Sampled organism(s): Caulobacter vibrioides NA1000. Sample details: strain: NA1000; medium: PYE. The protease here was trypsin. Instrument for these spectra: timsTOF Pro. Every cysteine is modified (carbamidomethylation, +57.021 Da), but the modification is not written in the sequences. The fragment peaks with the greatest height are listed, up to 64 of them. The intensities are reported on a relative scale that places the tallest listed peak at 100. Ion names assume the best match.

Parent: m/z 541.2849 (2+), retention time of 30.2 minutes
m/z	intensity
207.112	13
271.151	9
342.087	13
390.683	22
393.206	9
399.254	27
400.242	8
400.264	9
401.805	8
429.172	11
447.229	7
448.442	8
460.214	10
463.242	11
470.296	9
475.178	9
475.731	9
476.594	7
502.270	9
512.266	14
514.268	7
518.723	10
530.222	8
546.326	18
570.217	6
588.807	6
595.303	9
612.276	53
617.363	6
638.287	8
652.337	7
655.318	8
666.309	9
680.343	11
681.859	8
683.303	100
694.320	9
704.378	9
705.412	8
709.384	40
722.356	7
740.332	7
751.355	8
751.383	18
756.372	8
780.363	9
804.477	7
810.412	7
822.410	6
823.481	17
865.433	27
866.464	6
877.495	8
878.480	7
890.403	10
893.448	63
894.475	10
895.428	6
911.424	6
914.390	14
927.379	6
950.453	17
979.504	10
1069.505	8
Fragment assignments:
b6 683.303
b8 893.448
b5 612.276
y4 399.254
b7 2+ 390.683
b9 950.453
y5 470.296
b9 2+ 475.731
b7 780.363
b2 271.151
a6 655.318
b8 2+ 447.229
Peptide matches:
* NRPEDAPIGL | confident, 99%
Modified residues: none
Error: -1.0 ppm
Bond coverage: 6 of 9
From protein: DNA-directed RNA polymerase subunit alpha (rpoA, B8H4F8)
Protein's organism: Caulobacter vibrioides
Measured neutral mass: 1080.555 Da
Peptide ends: one end was not made by the enzyme